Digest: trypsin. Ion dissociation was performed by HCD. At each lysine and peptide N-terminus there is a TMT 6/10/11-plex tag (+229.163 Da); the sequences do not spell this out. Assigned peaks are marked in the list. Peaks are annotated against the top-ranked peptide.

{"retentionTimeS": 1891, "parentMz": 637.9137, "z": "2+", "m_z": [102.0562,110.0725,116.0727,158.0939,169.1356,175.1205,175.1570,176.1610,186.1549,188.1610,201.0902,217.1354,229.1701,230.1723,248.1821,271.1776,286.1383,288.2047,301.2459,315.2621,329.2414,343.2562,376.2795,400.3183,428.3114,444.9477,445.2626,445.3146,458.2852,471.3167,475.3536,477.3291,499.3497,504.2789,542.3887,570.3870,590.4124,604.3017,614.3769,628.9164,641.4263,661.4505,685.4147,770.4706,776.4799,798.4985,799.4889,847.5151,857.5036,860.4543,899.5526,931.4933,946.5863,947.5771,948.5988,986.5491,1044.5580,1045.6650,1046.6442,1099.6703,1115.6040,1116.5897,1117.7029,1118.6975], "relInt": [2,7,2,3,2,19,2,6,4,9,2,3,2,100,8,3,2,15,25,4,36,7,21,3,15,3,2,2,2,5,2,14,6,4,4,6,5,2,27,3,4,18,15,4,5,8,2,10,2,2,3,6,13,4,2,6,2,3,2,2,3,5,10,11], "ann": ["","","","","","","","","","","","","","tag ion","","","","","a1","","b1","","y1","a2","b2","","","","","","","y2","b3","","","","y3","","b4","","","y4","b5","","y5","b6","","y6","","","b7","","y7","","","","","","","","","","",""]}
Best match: VVADAITK
Match probability: 99%
Error: +9.2 ppm
Intensity explained: 60%
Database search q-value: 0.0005
Observed mass: 1273.813 Da